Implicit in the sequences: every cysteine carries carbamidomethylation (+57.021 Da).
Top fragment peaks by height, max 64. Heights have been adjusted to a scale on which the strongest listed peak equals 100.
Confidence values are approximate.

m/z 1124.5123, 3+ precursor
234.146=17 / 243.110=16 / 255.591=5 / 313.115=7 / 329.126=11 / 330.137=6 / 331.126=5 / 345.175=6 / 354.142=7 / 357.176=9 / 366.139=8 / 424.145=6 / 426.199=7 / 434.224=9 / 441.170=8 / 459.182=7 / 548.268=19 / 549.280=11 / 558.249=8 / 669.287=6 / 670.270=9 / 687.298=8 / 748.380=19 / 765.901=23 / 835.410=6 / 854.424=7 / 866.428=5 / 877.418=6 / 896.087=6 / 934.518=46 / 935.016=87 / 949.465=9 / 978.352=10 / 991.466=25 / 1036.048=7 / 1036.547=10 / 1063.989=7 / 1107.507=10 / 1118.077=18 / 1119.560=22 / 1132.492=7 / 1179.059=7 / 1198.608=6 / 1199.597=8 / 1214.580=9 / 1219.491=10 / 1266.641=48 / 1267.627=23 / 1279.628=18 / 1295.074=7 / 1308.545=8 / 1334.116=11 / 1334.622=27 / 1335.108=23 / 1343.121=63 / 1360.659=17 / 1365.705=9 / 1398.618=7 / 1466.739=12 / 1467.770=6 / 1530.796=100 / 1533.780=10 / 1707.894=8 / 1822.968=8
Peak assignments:
234.146,y2 +SK
434.224,y4 +AE
548.268,y5 +N
748.380,y7 +SL
877.418,y8 +E
991.466,y9 +N
1119.560,y10 +K
1266.641,y11 +F
1365.705,y12 +V
1466.739,y13 +T
1707.894,y15 +LQ
1179.059,y22++
1214.580,y23++ +A
1343.121,y25++ +PC
357.176,b3 +VEQ
558.249,b5 +NS
687.298,b6 +E
345.175,y3-H2O
1334.116,y25-H2O++
1334.622,y25-NH3++
1398.618,y26-H2O++
669.287,b6-H2O
670.270,b6-NH3
313.115,int. NSE-H2O
329.126,int. PCA
331.126,int. NSE
459.182,int. EQNS
Candidate sequences: {"VEQNSEPCAGSSSESDLQTVFKNESLNAESK": 0.99}
Monoisotopic mass: 3370.5107 Da
Intensity explained: 41%
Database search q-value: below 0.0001
Precursor neutral mass: 3370.515 Da
Order taken from the database: V1-Q3, N4-S5, P7-C8, G10-D16, L17-Q18, S25-L26, A28-E29, S30-K31

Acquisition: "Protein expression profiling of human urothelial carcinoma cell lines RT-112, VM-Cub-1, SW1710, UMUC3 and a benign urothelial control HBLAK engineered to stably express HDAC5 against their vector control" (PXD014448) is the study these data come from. The sample under study is from Homo sapiens. Conditions of this sample: strain: UM-UC-3; material: cultured cells; genotype: empty vector control; health: urothelial carcinoma; medium: DMEM GlutaMAX with 10% fetal calf serum. Proteolysis: trypsin. Peptides were fragmented with HCD and the spectra were recorded on Q Exactive.